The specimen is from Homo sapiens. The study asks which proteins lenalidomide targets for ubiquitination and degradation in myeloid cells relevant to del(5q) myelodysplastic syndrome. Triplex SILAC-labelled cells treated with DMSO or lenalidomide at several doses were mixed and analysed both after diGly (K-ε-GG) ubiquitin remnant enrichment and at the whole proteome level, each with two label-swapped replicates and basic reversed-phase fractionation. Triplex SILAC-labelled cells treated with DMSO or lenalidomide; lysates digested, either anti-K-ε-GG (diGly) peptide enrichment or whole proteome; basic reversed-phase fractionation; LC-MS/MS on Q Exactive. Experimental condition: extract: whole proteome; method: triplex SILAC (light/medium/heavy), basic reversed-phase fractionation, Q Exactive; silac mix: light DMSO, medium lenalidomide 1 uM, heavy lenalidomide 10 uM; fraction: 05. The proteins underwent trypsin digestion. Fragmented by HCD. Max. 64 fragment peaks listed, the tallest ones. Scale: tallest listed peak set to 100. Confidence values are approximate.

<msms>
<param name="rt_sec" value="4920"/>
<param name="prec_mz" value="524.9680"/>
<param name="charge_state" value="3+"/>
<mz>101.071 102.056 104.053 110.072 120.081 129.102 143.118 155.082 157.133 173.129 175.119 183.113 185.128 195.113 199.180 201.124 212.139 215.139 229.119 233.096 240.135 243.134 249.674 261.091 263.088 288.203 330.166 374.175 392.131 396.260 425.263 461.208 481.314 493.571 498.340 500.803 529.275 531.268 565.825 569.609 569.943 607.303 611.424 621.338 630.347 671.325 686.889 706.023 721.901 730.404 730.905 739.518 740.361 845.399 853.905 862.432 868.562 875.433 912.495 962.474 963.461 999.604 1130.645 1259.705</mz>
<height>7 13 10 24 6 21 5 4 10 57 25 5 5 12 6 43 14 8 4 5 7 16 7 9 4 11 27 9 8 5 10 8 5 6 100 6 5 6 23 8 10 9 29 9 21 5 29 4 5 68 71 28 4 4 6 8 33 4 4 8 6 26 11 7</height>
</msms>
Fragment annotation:
mz,ion
175.119,y1
288.203,y2
498.340,y4
249.674,y4²⁺
611.424,y5
739.518,y6
868.562,y7
999.604,y8
1130.645,y9
565.825,y9²⁺
630.347,y10²⁺
686.889,y11²⁺
730.404,y12²⁺
201.124,b2
962.474,b8
481.314,y4-NH3
621.338,y10-H2O²⁺
183.113,b2-H2O
529.275,b9-H2O²⁺
173.129,a2
215.139,LE-CO internal
233.096,EM-CO internal
243.134,LE internal
261.091,EM internal
263.088,MM internal
330.166,SLE internal
374.175,LEM internal
392.131,EMM internal
461.208,SLEM internal
102.056,E immonium
104.053,M immonium
730.905,y12²⁺+i
Top hit: ISLEMMEKIPILR
Match confidence: 99%
Not ruled out: none in contention
Precursor error: +2.7 ppm; Intensity explained: 75%; From protein: Methenyltetrahydrofolate synthase domain-containing protein (MTHFSD, Q2M296); Residues: 228-240; Protein's organism: Homo sapiens; Observed mass: 1571.882 Da